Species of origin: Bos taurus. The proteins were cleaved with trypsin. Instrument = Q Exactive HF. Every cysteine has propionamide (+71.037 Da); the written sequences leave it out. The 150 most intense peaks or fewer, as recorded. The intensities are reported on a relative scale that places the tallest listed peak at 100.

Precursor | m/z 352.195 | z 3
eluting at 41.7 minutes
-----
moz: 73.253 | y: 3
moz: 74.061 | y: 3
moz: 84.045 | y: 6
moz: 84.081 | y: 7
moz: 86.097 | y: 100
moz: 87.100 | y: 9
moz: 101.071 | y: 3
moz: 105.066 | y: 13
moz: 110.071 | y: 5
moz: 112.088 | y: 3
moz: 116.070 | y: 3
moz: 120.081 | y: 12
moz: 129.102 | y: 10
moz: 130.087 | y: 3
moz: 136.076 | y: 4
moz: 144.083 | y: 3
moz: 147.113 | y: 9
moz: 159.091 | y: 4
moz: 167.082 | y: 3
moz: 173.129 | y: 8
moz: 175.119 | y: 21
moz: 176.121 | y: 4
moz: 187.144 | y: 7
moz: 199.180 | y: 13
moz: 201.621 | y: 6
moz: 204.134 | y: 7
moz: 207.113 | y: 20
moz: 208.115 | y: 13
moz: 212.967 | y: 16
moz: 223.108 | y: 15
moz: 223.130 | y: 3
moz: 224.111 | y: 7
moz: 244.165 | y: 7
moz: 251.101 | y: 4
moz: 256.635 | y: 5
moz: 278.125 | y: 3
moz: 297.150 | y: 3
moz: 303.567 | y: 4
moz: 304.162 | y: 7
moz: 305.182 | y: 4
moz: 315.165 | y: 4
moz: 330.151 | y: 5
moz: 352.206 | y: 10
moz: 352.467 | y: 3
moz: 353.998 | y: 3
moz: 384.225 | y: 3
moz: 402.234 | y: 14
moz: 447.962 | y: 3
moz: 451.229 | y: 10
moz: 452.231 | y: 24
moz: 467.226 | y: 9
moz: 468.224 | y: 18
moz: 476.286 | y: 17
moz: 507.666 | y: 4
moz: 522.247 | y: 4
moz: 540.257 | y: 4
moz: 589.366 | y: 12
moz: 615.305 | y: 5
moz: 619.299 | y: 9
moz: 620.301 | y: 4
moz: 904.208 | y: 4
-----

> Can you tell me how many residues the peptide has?
Length: 10 residues.

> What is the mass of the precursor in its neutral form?
1053.563 Da, i.e. (m/z − 1.00728) × 3.

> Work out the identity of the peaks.
147.113 y1 +K | 74.061 y1++ | 204.134 y2 +G | 305.182 y3 +T | 402.234 y4 +P | 201.621 y4++ | 540.257 b5 | 129.102 y1-H2O | 130.087 y1-NH3 | 384.225 y4-H2O | 522.247 b5-H2O | 84.081 K-NH3 immonium | 86.097 L/I immonium | 110.071 H immonium | 87.100 L/I immonium M+1

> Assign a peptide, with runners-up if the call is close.
MAHSLIPTGK
Confidence in the match: 0.99